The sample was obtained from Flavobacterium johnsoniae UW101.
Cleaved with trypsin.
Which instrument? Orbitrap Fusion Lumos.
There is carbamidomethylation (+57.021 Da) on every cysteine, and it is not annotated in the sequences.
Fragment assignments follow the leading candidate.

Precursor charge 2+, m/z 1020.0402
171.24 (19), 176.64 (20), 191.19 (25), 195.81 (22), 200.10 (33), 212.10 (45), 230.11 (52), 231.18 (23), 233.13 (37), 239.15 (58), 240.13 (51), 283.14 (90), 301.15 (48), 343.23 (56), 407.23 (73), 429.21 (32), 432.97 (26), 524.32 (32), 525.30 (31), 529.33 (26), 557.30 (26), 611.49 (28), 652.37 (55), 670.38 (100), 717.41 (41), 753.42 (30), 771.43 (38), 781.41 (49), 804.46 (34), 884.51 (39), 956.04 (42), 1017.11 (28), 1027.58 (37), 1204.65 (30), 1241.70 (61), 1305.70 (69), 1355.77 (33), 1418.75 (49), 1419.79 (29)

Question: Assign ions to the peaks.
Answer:
internal AQ	200.10
b3-H2O	212.10
b3	230.11
b4-H2O	283.14
b4	301.15
y3-CH4SO	343.23
y3	407.23
b5	429.21
y5-CH4SO	529.33
b6	557.30
b7-H2O	652.37
b7	670.38
y7-CH4SO	717.41
b8-H2O	753.42
b8	771.43
y7	781.41
b9	884.51
y11-CH4SO	1204.65
y12-CH4SO	1305.70

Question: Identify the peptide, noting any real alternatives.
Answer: AGTAQKLTLNM(ox)ISTSVM(ox)IK, 0.99